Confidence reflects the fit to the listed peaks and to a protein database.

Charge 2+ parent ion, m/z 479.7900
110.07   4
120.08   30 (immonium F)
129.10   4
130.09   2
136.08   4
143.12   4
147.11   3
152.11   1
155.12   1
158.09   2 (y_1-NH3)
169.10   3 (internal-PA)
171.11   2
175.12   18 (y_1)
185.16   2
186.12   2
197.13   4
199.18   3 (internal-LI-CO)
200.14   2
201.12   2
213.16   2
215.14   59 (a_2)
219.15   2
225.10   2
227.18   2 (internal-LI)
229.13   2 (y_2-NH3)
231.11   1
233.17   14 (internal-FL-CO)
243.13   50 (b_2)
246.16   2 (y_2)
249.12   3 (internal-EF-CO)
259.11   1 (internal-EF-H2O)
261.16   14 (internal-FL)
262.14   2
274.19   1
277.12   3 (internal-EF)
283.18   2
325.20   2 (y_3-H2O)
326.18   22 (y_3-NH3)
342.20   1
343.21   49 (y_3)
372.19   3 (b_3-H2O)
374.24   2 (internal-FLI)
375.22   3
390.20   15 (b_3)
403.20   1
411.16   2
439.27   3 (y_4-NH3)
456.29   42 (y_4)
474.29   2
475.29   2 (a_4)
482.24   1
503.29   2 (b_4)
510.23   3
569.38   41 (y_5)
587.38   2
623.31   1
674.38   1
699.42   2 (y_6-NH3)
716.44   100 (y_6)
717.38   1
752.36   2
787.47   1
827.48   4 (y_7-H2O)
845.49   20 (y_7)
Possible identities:
- LEFLIPAR (confidence 99%)
Molecular formula: C46H75N11O11
Monoisotopic mass: 957.5648 Da
Explained intensity: 88%
Bonds covered: 7 of 7
Source protein: Large ribosomal subunit assembly factor BipA (typA, A0A857DKS0)
Organism: Dehalobacter restrictus
Observed mass: 957.565 Da
Order not fixed by the main ion series: none

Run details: Protease for the digest: trypsin. Acquisition: HCD on Orbitrap Exploris 480.